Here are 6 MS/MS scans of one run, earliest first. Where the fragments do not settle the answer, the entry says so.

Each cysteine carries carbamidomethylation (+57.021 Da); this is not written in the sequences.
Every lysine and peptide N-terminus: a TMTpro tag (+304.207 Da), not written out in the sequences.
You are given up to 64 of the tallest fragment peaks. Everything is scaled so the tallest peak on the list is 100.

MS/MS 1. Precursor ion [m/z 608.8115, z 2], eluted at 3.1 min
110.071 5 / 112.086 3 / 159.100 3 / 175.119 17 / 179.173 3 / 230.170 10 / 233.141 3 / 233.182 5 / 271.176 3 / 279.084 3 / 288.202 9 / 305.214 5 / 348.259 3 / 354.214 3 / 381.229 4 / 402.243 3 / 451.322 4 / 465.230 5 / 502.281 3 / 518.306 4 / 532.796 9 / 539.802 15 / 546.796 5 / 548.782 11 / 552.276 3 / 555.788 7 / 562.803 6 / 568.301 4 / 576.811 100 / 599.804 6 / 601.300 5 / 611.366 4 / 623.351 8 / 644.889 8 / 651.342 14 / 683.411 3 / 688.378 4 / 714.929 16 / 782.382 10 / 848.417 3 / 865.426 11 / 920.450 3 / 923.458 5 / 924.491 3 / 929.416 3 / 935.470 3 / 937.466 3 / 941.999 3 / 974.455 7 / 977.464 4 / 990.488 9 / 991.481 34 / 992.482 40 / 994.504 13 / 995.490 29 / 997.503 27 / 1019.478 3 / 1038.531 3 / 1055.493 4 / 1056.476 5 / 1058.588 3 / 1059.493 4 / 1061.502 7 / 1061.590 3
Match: CSVMM(ox)IR (very likely, 85%)
Modifications: oxidation on M5
Source protein: Catenin alpha-3 (CTNNA3, Q9UI47)
Residues: 622-628
Protein's organism: Homo sapiens
Fragment annotation:
m/z 112.086: imm. R-NH3
m/z 175.119: y1
m/z 271.176: y2-NH3
m/z 288.202: y2
m/z 305.214: tag ion
m/z 502.281: y4-CH4SO
m/z 552.276: b2
m/z 576.811: prec-CH4SO²⁺
m/z 599.804: prec-H2O²⁺
m/z 623.351: a3
m/z 651.342: b3
m/z 688.378: y6-CH4SO
m/z 782.382: b4
m/z 929.416: b5

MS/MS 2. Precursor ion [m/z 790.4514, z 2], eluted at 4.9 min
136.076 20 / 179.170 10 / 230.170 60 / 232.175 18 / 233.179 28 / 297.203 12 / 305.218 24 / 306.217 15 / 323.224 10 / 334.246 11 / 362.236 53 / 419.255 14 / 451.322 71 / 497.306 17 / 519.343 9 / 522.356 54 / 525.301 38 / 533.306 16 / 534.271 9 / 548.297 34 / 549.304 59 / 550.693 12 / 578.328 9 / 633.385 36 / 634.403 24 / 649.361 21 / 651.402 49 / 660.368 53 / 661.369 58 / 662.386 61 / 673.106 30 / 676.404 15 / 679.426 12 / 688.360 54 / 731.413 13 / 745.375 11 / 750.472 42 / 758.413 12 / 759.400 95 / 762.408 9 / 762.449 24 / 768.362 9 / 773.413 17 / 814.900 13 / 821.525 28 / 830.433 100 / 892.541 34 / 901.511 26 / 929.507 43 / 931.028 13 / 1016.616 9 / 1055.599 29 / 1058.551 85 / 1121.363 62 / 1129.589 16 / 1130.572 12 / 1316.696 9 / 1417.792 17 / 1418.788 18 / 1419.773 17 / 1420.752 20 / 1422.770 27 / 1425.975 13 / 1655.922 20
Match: GYYAAVEAK (near certain, 99%)
Modifications: only the fixed ones
Source protein: Superkiller complex protein 2 (SKIC2, Q15477)
Residues: 517-525
Protein's organism: Homo sapiens
Fragment annotation:
m/z 136.076: imm. Y
m/z 334.246: a1
m/z 362.236: b1
m/z 451.322: y1
m/z 497.306: a2
m/z 522.356: y2
m/z 525.301: b2
m/z 633.385: y3-H2O
m/z 651.402: y3
m/z 660.368: a3
m/z 688.360: b3
m/z 750.472: y4
m/z 759.400: b4
m/z 830.433: b5
m/z 892.541: y6
m/z 901.511: a6
m/z 929.507: b6
m/z 1055.599: y7
m/z 1058.551: b7
m/z 1129.589: b8

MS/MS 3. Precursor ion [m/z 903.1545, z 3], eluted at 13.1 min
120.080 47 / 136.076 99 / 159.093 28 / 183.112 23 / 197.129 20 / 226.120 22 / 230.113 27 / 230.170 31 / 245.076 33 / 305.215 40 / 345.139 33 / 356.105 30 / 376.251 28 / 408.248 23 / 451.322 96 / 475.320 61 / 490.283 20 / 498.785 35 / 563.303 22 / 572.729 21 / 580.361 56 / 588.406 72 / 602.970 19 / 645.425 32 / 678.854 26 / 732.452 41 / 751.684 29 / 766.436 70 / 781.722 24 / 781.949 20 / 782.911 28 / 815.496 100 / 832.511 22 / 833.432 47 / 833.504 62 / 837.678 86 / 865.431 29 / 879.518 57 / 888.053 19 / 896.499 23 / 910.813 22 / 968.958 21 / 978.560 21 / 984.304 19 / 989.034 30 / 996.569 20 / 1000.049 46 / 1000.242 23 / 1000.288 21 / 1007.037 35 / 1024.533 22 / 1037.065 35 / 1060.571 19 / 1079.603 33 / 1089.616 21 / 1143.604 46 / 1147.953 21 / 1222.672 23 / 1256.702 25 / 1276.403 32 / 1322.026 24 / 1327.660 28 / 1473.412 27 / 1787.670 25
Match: AVIGSTYM(ox)LTQDEVLWEK (near certain, 99%)
Modifications: oxidation on M8
Source protein: Major vault protein (MVP, Q14764)
Residues: 400-417
Protein's organism: Homo sapiens
Fragment annotation:
m/z 136.076: imm. Y
m/z 159.093: imm. W
m/z 230.113: int(TQ)
m/z 245.076: int(DE)
m/z 305.215: tag ion
m/z 345.139: int(TQD)
m/z 376.251: b1
m/z 451.322: y1
m/z 475.320: b2
m/z 580.361: y2
m/z 588.406: b3
m/z 645.425: b4
m/z 732.452: b5
m/z 766.436: y3
m/z 815.496: b6-H2O
m/z 833.504: b6
m/z 879.518: y4
m/z 978.560: b7-H2O
m/z 996.569: b7
m/z 1079.603: b8-CH4SO
m/z 1089.616: y6-H2O
m/z 1143.604: b8
m/z 1222.672: y7
m/z 1256.702: b9

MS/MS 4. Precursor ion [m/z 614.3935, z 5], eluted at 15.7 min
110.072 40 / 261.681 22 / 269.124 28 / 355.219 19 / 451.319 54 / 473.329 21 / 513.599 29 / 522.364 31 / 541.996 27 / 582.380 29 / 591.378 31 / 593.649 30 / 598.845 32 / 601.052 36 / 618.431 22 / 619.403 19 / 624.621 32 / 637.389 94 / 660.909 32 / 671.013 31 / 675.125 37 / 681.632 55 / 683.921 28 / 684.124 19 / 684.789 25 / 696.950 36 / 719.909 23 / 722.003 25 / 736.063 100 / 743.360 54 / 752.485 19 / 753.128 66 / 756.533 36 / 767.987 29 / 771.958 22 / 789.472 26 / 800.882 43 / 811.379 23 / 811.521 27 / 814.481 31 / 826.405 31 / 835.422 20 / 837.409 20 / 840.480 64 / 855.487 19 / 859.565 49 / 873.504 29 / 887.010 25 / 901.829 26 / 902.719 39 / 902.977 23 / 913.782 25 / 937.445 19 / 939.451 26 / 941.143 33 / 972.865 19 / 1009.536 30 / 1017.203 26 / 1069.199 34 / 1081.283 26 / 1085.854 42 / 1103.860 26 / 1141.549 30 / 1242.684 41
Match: VISLLLTHLPLLKPGNLDAK (long shot, 30%); else LLKTHLPLALLPQTLLDQK (long shot, 15%)
Different peptides fit this precursor.
Fragment annotation for the first candidate:
m/z 110.072: imm. H
m/z 261.681: y2²⁺
m/z 451.319: y1
m/z 522.364: y2
m/z 582.380: b8-H2O²⁺
m/z 591.378: b8²⁺
m/z 637.389: y3
m/z 684.124: b13³⁺

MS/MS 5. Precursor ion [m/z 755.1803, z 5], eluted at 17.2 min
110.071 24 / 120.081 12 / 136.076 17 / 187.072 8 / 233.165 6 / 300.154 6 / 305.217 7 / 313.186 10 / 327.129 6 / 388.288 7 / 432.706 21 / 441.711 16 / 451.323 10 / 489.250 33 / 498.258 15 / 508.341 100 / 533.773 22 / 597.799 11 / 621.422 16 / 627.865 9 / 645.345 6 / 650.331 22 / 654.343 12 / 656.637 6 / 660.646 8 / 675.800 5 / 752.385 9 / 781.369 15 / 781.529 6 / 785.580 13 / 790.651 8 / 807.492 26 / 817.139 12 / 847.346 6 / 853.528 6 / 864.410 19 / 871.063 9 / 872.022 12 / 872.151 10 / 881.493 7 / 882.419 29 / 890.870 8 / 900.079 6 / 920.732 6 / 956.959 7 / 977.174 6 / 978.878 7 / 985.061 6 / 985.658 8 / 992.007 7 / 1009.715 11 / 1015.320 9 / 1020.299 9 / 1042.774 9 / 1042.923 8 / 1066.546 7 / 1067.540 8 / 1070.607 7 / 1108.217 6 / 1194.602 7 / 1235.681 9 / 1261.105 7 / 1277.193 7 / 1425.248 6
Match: SEEMTLAQLFLQSEAAYCCVSELGELGK (very likely, 90%)
Modifications: only the fixed ones
Source protein: V-type proton ATPase 116 kDa subunit a 1 (ATP6V0A1, Q93050)
Residues: 7-34
Protein's organism: Homo sapiens
Fragment annotation:
m/z 120.081: imm. F
m/z 136.076: imm. Y
m/z 300.154: int(ELG)
m/z 305.217: tag ion
m/z 313.186: int(LAQ)
m/z 451.323: y1
m/z 508.341: y2
m/z 621.422: y3
m/z 650.331: b3
m/z 781.369: b4
m/z 807.492: y5
m/z 864.410: b5-H2O
m/z 882.419: b5
m/z 1066.546: b7
m/z 1067.540: b7 isotope
m/z 1194.602: b8

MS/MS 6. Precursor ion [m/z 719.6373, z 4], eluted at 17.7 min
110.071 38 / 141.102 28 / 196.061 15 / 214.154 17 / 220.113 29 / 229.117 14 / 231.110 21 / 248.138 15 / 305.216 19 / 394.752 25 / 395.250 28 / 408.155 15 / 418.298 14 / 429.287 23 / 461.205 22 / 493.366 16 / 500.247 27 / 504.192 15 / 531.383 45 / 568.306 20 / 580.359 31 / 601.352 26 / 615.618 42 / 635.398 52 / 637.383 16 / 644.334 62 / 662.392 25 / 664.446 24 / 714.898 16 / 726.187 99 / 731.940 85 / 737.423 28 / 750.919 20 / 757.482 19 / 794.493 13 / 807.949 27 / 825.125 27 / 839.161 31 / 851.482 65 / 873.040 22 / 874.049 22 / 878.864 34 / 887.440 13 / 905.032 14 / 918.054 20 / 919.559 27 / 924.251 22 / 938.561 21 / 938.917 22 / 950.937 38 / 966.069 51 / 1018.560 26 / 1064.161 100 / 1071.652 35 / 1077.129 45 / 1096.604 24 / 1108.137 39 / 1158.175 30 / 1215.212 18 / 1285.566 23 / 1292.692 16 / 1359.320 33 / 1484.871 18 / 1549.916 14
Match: LIPEMDQIFTEVEMTTLEK (very likely, 90%)
Modifications: only the fixed ones
Source protein: Hypoxia up-regulated protein 1 (HYOU1, Q9Y4L1)
Residues: 841-859
Protein's organism: Homo sapiens
Fragment annotation:
m/z 305.216: tag ion
m/z 418.298: b1
m/z 531.383: b2
m/z 580.359: y2
m/z 757.482: b4
m/z 794.493: y4

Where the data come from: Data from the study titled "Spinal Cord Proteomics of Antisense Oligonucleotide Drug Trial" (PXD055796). The sample analysed here came from Homo sapiens. Experimental condition: run type: fraction series; material: spinal cord tissue; extract: high-pH reversed-phase peptide fraction; fraction: 86. The peptides come from proteins digested with trypsin. MS instrument: Orbitrap Astral | fragmentation: HCD.